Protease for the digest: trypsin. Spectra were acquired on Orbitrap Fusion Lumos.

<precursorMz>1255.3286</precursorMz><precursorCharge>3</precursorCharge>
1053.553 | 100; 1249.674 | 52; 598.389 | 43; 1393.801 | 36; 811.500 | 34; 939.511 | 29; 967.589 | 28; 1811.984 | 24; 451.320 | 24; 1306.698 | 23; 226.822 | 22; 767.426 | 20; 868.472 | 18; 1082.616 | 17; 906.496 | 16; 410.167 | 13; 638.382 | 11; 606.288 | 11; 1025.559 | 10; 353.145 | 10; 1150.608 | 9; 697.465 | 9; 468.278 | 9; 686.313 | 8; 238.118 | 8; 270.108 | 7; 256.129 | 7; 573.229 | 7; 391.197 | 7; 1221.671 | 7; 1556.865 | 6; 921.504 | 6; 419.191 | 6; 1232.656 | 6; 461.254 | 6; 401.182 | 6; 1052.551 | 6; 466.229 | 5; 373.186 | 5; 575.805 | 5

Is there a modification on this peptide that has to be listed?
Yes, the peptide bears a TMTpro tag on the N-terminus and a TMTpro tag on K30.

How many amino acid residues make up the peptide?
Residue count: 30.

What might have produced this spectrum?
(+304.21)-YGLETANPVGPDGTYLPGTYPTLDGVNVFK(+304.21) - 0.99

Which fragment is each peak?
ion	m/z
PGT-H2O internal	238.118
PGT internal	256.129
GPD internal	270.108
PGTY internal	419.191
y1	451.320
PVGPD internal	466.229
b1	468.278
y2	598.389
b3	638.382
b4	767.426
y4	811.500
b5	868.472
y14 2+	906.496
b6-H2O	921.504
b6	939.511
y6	967.589
a7	1025.559
b7	1053.553
y7	1082.616
b8	1150.608
b9-NH3	1232.656
b9	1249.674
b10	1306.698
y10	1393.801
y11	1556.865
y14	1811.984

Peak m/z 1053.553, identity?
For m/z 1053.553, the assignment is b7: the first 7 residues (YGLETAN), charge 1+.

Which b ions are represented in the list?
b1, b3, b4, b5, b6, b7, b8, b9 and b10.

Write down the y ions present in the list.
y1, y2, y4, y6, y7, y10, y11 and y14.

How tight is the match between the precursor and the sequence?
Calculation gives m/z 1255.3287, hence an error of -0.1 ppm.